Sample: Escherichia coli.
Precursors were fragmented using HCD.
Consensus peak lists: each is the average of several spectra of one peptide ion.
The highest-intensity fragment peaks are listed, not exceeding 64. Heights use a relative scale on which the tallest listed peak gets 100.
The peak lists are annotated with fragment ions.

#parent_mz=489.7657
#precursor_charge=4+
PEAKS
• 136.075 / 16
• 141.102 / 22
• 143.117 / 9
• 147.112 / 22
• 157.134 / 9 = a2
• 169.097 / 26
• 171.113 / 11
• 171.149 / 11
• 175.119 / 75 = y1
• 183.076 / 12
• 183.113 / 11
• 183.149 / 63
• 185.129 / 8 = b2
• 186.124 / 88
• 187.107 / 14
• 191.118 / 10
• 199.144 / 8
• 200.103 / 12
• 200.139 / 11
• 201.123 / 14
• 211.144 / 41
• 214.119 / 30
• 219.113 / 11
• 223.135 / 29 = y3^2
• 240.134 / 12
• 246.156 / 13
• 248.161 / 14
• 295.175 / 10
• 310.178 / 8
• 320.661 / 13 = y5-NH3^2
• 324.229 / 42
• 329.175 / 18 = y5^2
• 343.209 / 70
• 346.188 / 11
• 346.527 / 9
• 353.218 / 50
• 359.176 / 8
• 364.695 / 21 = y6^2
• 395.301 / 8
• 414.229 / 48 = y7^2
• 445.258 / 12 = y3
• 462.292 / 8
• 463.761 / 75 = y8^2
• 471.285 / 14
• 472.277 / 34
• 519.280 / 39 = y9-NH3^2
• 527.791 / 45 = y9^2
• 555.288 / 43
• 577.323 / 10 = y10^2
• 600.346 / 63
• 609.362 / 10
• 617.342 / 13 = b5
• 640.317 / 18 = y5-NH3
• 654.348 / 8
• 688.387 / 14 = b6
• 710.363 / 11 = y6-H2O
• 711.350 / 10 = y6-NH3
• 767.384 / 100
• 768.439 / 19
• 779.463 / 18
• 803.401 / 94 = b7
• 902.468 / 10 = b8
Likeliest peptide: ALREFADVQVVAPDRNR - 99%
Modified residues: none; Bonds covered: 11 of 16; Taxon: Escherichia coli; Residues the ladder does not order: A1-L2, R3-F5, P13-D14, R15-N16